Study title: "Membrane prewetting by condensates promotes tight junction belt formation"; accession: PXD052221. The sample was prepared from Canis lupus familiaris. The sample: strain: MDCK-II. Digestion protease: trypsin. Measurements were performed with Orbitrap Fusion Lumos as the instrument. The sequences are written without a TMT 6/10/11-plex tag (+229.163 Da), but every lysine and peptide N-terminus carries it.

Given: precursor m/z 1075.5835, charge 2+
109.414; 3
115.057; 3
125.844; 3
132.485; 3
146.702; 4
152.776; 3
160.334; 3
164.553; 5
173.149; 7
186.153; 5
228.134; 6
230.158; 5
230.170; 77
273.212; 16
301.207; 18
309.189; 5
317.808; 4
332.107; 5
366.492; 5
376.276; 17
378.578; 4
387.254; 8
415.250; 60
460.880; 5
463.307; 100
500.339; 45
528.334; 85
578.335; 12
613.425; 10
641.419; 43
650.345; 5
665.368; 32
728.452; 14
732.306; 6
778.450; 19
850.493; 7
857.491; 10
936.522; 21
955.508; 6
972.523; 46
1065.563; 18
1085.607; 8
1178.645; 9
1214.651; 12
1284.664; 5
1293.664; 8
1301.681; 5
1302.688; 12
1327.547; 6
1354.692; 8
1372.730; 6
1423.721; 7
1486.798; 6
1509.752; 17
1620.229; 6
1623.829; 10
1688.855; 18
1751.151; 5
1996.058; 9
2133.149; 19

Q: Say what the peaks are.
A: 376.276 = y(1) +K | 463.307 = y(2) +S | 578.335 = y(3) +D | 665.368 = y(4) +S | 778.450 = y(5) +I | 936.522 = y(7) +SA | 1065.563 = y(8) +E | 1178.645 = y(9) +I | 1293.664 = y(10) +D | 1509.752 = y(12) +SE | 301.207 = b(1) +A | 415.250 = b(2) +N | 528.334 = b(3) +L | 641.419 = b(4) +I | 728.452 = b(5) +S | 857.491 = b(6) +E | 972.523 = b(7) +D | 1085.607 = b(8) +I | 1214.651 = b(9) +E | 1301.681 = b(10) +S | 1372.730 = b(11) +A | 1284.664 = b(10)-NH3 | 1354.692 = b(11)-H2O | 273.212 = a(1) | 387.254 = a(2) | 500.339 = a(3) | 613.425 = a(4) | 228.134 = int(NL) | 332.107 = int(SED) | 230.170 = intact tag

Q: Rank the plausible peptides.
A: ANLISEDIESAISDSK
Confidence: 0.99

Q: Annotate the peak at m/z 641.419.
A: m/z 641.419 is identified as b(4), representing the first 4 residues (ANLI), charge 1+.

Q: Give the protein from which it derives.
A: Epidermal growth factor receptor kinase substrate 8 (A0A8C0RTH5), residues 294 to 309 (other genes whose proteins hold it: 5).

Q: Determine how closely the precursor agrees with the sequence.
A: Theoretical m/z = 1075.5833, thus error = +0.2 ppm.